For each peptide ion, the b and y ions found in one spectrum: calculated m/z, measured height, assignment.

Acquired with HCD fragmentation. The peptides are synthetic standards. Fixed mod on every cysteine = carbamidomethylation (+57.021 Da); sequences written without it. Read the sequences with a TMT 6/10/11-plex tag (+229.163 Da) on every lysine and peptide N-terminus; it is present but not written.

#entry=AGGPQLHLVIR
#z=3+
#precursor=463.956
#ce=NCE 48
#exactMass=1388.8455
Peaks
m/z 175.119, Int. 27 (y1)
m/z 288.203, Int. 6 (y2)
m/z 301.207, Int. 13 (b1)
m/z 319.211, Int. 2 (y5++)
m/z 358.229, Int. 23 (b2)
m/z 415.250, Int. 100 (b3)
m/z 500.355, Int. 19 (y4)
m/z 512.303, Int. 3 (b4)
m/z 637.414, Int. 9 (y5)
m/z 640.362, Int. 19 (b5)
m/z 750.498, Int. 3 (y6)
m/z 753.446, Int. 4 (b6)
$$$$

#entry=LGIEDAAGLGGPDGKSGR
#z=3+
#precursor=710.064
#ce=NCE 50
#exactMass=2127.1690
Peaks
m/z 175.119, Int. 21 (y1)
m/z 232.140, Int. 9 (y2)
m/z 319.172, Int. 8 (y3)
m/z 343.254, Int. 30 (b1)
m/z 367.230, Int. 20 (y5++)
m/z 400.276, Int. 59 (b2)
m/z 513.360, Int. 37 (b3)
m/z 642.402, Int. 22 (b4)
m/z 733.452, Int. 31 (y5)
m/z 757.429, Int. 100 (b5)
m/z 828.466, Int. 26 (b6)
m/z 848.479, Int. 1 (y6)
m/z 899.504, Int. 10 (b7)
m/z 945.531, Int. 3 (y7)
m/z 956.525, Int. 14 (b8)
m/z 1002.553, Int. 2 (y8)
m/z 1059.574, Int. 6 (y9)
m/z 1172.658, Int. 1 (y10)
m/z 1229.680, Int. 3 (y11)
m/z 1300.717, Int. 2 (y12)
m/z 1371.754, Int. 2 (y13)
$$$$

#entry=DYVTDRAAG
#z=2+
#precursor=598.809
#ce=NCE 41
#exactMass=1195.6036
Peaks
m/z 147.076, Int. 16 (y2)
m/z 218.114, Int. 5 (y3)
m/z 345.197, Int. 69 (b1)
m/z 374.215, Int. 100 (y4)
m/z 489.242, Int. 7 (y5)
m/z 490.256, Int. 40 (b6++)
m/z 508.260, Int. 60 (b2)
m/z 525.775, Int. 5 (b7++)
m/z 561.293, Int. 5 (b8++)
m/z 590.289, Int. 18 (y6)
m/z 607.329, Int. 69 (b3)
m/z 689.358, Int. 13 (y7)
m/z 708.377, Int. 26 (b4)
m/z 823.404, Int. 50 (b5)
m/z 852.421, Int. 72 (y8)
$$$$

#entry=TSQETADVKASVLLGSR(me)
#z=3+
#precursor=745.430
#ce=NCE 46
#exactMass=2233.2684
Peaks
m/z 189.135, Int. 100 (y1)
m/z 276.167, Int. 9 (y2)
m/z 331.218, Int. 49 (b1)
m/z 333.188, Int. 15 (y3)
m/z 418.250, Int. 33 (b2)
m/z 446.272, Int. 16 (y4)
m/z 546.308, Int. 35 (b3)
m/z 559.356, Int. 16 (y5)
m/z 587.379, Int. 11 (y9++)
m/z 636.914, Int. 28 (y10++)
m/z 658.425, Int. 7 (y6)
m/z 675.351, Int. 43 (b4)
m/z 709.898, Int. 11 (b9++)
m/z 776.399, Int. 17 (b5)
m/z 788.933, Int. 20 (b11++)
m/z 816.494, Int. 27 (y8)
m/z 838.467, Int. 12 (b12++)
m/z 847.436, Int. 12 (b6)
m/z 962.463, Int. 66 (b7)
m/z 1061.531, Int. 15 (b8)
m/z 1173.752, Int. 5 (y9)
$$$$

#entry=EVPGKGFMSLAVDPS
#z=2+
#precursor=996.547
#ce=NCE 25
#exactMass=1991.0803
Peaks
m/z 203.103, Int. 3 (y2)
m/z 318.130, Int. 2 (y3)
m/z 359.213, Int. 2 (b1)
m/z 458.281, Int. 5 (b2)
m/z 652.875, Int. 1 (b8++)
m/z 696.391, Int. 2 (b9++)
m/z 752.934, Int. 6 (b10++)
m/z 788.452, Int. 11 (b11++)
m/z 837.986, Int. 24 (b12++)
m/z 895.500, Int. 100 (b13++)
m/z 944.026, Int. 2 (b14++)
$$$$

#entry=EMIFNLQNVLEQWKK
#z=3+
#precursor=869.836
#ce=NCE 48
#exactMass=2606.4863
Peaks
m/z 359.213, Int. 88 (b1)
m/z 376.276, Int. 33 (y1)
m/z 460.310, Int. 1 (y3++)
m/z 490.253, Int. 100 (b2)
m/z 524.339, Int. 2 (y4++)
m/z 588.861, Int. 1 (y5++)
m/z 603.337, Int. 79 (b3)
m/z 694.937, Int. 1 (y7++)
m/z 733.534, Int. 9 (y2)
m/z 750.406, Int. 36 (b4)
m/z 864.449, Int. 52 (b5)
m/z 872.530, Int. 2 (y10++)
m/z 919.613, Int. 5 (y3)
m/z 977.533, Int. 10 (b6)
m/z 1047.672, Int. 2 (y4)
m/z 1105.591, Int. 3 (b7)
m/z 1176.714, Int. 1 (y5)
m/z 1219.634, Int. 3 (b8)
m/z 1289.798, Int. 1 (y6)
$$$$

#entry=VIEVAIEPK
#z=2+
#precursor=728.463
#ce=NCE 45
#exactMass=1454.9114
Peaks
m/z 329.239, Int. 87 (b1)
m/z 376.276, Int. 34 (y1)
m/z 442.323, Int. 41 (b2)
m/z 473.328, Int. 100 (y2)
m/z 571.365, Int. 74 (b3)
m/z 602.371, Int. 8 (y3)
m/z 670.434, Int. 32 (b4)
m/z 715.455, Int. 3 (y4)
m/z 741.471, Int. 28 (b5)
m/z 786.492, Int. 3 (y5)
m/z 854.555, Int. 4 (b6)
m/z 885.561, Int. 1 (y6)
m/z 983.597, Int. 2 (b7)
$$$$

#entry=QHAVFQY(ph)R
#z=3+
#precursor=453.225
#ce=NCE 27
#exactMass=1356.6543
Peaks
m/z 120.081, Int. 4 (immonium F)
m/z 175.119, Int. 2 (y1)
m/z 248.147, Int. 68 (b2++)
m/z 283.666, Int. 100 (b3++)
m/z 333.200, Int. 33 (b4++)
m/z 347.141, Int. 11 (y4++)
m/z 358.229, Int. 9 (b1)
m/z 396.676, Int. 3 (y5++)
m/z 406.734, Int. 4 (b5++)
m/z 418.149, Int. 7 (y2)
m/z 432.194, Int. 2 (y6++)
m/z 470.764, Int. 2 (b6++)
m/z 495.288, Int. 31 (b2)
m/z 500.724, Int. 2 (y7++)
m/z 546.207, Int. 15 (y3)
m/z 566.325, Int. 16 (b3)
m/z 665.393, Int. 4 (b4)
m/z 693.276, Int. 59 (y4)
m/z 792.344, Int. 22 (y5)
m/z 863.381, Int. 5 (y6)
$$$$

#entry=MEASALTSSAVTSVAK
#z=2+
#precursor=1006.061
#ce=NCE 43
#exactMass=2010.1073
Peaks
m/z 361.211, Int. 63 (b1)
m/z 376.276, Int. 72 (y1)
m/z 447.313, Int. 65 (y2)
m/z 490.253, Int. 100 (b2)
m/z 546.381, Int. 16 (y3)
m/z 561.290, Int. 55 (b3)
m/z 633.413, Int. 22 (y4)
m/z 648.322, Int. 76 (b4)
m/z 719.360, Int. 75 (b5)
m/z 734.461, Int. 20 (y5)
m/z 832.444, Int. 37 (b6)
m/z 904.567, Int. 2 (y7)
m/z 933.491, Int. 11 (b7)
m/z 991.599, Int. 3 (y8)
m/z 1020.523, Int. 6 (b8)
m/z 1078.631, Int. 4 (y9)
m/z 1107.555, Int. 6 (b9)
m/z 1178.592, Int. 6 (b10)
m/z 1277.661, Int. 4 (b11)
m/z 1292.762, Int. 1 (y11)
m/z 1378.708, Int. 1 (b12)
$$$$

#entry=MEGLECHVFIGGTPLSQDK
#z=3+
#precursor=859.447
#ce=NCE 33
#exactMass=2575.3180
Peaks
m/z 361.211, Int. 2 (b1)
m/z 376.276, Int. 25 (y1)
m/z 458.769, Int. 11 (y6++)
m/z 490.253, Int. 3 (b2)
m/z 491.303, Int. 7 (y2)
m/z 509.293, Int. 1 (y7++)
m/z 543.749, Int. 100 (b7++)
m/z 547.275, Int. 2 (b3)
m/z 593.283, Int. 78 (b8++)
m/z 619.361, Int. 7 (y3)
m/z 660.359, Int. 5 (b4)
m/z 666.818, Int. 53 (b9++)
m/z 706.393, Int. 15 (y4)
m/z 723.360, Int. 14 (b10++)
m/z 751.870, Int. 5 (b11++)
m/z 780.381, Int. 6 (b12++)
m/z 789.401, Int. 15 (b5)
m/z 814.454, Int. 1 (y13++)
m/z 819.477, Int. 3 (y5)
m/z 830.905, Int. 5 (b13++)
m/z 916.530, Int. 41 (y6)
m/z 949.432, Int. 26 (b6)
m/z 1017.578, Int. 3 (y7)
m/z 1074.599, Int. 8 (y8)
m/z 1086.491, Int. 5 (b7)
m/z 1131.621, Int. 27 (y9)
m/z 1185.559, Int. 3 (b8)
m/z 1244.705, Int. 8 (y10)
m/z 1391.773, Int. 10 (y11)
m/z 1490.842, Int. 2 (y12)
$$$$

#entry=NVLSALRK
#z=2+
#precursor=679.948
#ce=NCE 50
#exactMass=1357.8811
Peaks
m/z 344.213, Int. 100 (b1)
m/z 376.276, Int. 42 (y1)
m/z 443.282, Int. 48 (b2)
m/z 532.377, Int. 4 (y2)
m/z 556.366, Int. 29 (b3)
m/z 643.398, Int. 30 (b4)
m/z 645.461, Int. 1 (y3)
m/z 714.435, Int. 14 (b5)
m/z 716.498, Int. 2 (y4)
m/z 803.530, Int. 3 (y5)
m/z 827.519, Int. 7 (b6)
m/z 916.614, Int. 4 (y6)
$$$$

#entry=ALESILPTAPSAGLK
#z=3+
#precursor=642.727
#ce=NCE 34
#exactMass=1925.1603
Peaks
m/z 301.207, Int. 2 (b1)
m/z 376.276, Int. 28 (y1)
m/z 401.255, Int. 39 (y6++)
m/z 414.291, Int. 2 (b2)
m/z 436.774, Int. 8 (y7++)
m/z 489.360, Int. 10 (y2)
m/z 535.824, Int. 11 (y9++)
m/z 543.334, Int. 5 (b3)
m/z 546.381, Int. 37 (y3)
m/z 617.418, Int. 20 (y4)
m/z 630.366, Int. 23 (b4)
m/z 704.450, Int. 20 (y5)
m/z 743.450, Int. 73 (b5)
m/z 801.503, Int. 95 (y6)
m/z 856.534, Int. 100 (b6)
m/z 872.540, Int. 6 (y7)
m/z 973.588, Int. 4 (y8)
m/z 1054.635, Int. 5 (b8)
m/z 1070.641, Int. 9 (y9)
m/z 1125.672, Int. 10 (b9)
$$$$

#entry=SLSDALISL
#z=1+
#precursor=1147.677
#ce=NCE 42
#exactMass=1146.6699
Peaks
m/z 317.202, Int. 33 (b1)
m/z 430.286, Int. 12 (b2)
m/z 517.318, Int. 8 (b3)
m/z 632.345, Int. 100 (b4)
m/z 703.382, Int. 25 (b5)
m/z 816.466, Int. 5 (b6)
$$$$

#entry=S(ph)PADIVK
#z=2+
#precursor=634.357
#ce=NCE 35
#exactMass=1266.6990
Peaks
m/z 376.276, Int. 53 (y1)
m/z 397.169, Int. 100 (b1)
m/z 436.276, Int. 2 (y6++)
m/z 475.344, Int. 29 (y2)
m/z 565.258, Int. 5 (b3)
m/z 588.428, Int. 53 (y3)
m/z 680.285, Int. 20 (b4)
m/z 703.455, Int. 14 (y4)
m/z 774.492, Int. 7 (y5)
m/z 793.369, Int. 5 (b5)
m/z 871.545, Int. 81 (y6)
m/z 892.438, Int. 4 (b6)
$$$$